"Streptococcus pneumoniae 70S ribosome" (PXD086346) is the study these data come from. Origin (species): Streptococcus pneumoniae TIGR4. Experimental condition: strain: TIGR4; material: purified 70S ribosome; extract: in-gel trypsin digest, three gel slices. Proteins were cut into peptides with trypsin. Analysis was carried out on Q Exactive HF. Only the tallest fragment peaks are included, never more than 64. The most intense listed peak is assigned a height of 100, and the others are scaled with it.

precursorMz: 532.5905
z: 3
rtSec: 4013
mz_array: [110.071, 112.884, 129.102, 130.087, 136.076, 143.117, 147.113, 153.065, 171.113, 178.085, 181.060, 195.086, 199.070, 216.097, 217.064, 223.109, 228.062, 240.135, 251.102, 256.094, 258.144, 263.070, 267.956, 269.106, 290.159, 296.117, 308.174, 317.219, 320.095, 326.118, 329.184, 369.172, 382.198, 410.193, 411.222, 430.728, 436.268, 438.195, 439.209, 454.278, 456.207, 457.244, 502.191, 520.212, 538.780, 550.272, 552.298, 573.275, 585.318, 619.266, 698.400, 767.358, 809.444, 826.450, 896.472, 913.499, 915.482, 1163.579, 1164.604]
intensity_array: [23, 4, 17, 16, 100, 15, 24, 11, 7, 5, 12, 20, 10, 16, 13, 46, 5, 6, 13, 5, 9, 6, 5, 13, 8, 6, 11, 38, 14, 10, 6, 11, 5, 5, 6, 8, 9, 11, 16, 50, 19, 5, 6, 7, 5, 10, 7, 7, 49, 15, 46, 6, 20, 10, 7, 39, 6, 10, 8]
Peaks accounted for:
147.11	y1
317.22	y3
454.28	y4
585.32	y5
698.40	y6
826.45	y7
913.50	y8
457.24	y8++
538.78	y9++
1163.58	y10
263.07	b2
320.10	b3
520.21	b5
129.10	y1-H2O
130.09	y1-NH3
436.27	y4-H2O
809.44	y7-NH3
896.47	y8-NH3
199.07	b2-CH4SO
256.09	b3-CH4SO
456.21	b5-CH4SO
502.19	b5-H2O
143.12	int GL-CO
171.11	int GL
195.09	int HG
216.10	int SQ
223.11	int SY-CO
240.14	int GLS-H2O
251.10	int SY
258.14	int GLS
269.11	int MH
308.17	int HGL
329.18	int SQL
439.21	int LMHG
110.07	immonium H
136.08	immonium Y
Proposed sequence: M(ox)N(deam)GLSYSQLMHGLK (99%)
Modifications: oxidation on M1 and deamidation on N2
Share of listed intensity explained: 80%
From protein: Large ribosomal subunit protein bL20 (rplT, P66112)
Location: 71-84
Organism: Streptococcus pneumoniae
Precursor neutral mass: 1594.750 Da
Order not shown by the fragments: M1-N2, G12-L13